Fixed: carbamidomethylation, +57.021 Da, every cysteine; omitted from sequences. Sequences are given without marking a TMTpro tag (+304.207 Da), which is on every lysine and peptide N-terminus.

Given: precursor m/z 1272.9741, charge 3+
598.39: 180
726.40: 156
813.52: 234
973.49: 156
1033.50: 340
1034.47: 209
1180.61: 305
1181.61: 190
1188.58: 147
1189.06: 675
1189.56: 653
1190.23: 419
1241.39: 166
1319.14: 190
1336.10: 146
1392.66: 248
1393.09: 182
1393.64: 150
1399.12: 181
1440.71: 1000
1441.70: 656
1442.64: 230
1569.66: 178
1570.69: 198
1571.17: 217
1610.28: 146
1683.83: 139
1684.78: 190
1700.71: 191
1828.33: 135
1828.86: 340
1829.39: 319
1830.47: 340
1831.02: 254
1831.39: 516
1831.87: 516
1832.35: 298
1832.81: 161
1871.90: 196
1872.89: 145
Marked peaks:
- y2, 598.39
- y4, 726.40
- y5, 813.52
- y7, 1033.50
- y8, 1180.61
- y10, 1440.71
- y11, 1569.66
- y14, 1871.90
- y19^2, 1399.12
- y23^2, 1571.17
- y25^2, 1700.71
- b12^2, 973.49
- b16^2, 1189.06
- b18^2, 1319.14
- b19^2, 1392.66
- b24^2, 1610.28
- b25^2, 1683.83
- y7 isotope, 1034.47
- y8 isotope, 1181.61
- y10 isotope, 1441.70
- y14 isotope, 1872.89
Peptide matches:
  LCVGTGENKCAFSSQEPYFGYSGAFK: 0.90
Elemental formula: C153[13C]21H261N35[15N]6O50S2
Calculated monoisotopic mass: 3815.9109 Da
Precursor error: -2.7 ppm
Matched intensity: 53%
Cleavages seen: 12 of 25
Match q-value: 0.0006

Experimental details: The biological material was derived from Macaca mulatta. Recorded for this sample: run type: fraction series; material: seminal fluid; mixed conditions: pre-THC, moderate THC, heavy THC and post-discontinuation samples plus pooled reference. The proteins underwent trypsin digestion. MS used: Orbitrap Fusion. Fragment masses are of low resolution, good to about 0.5 m/z.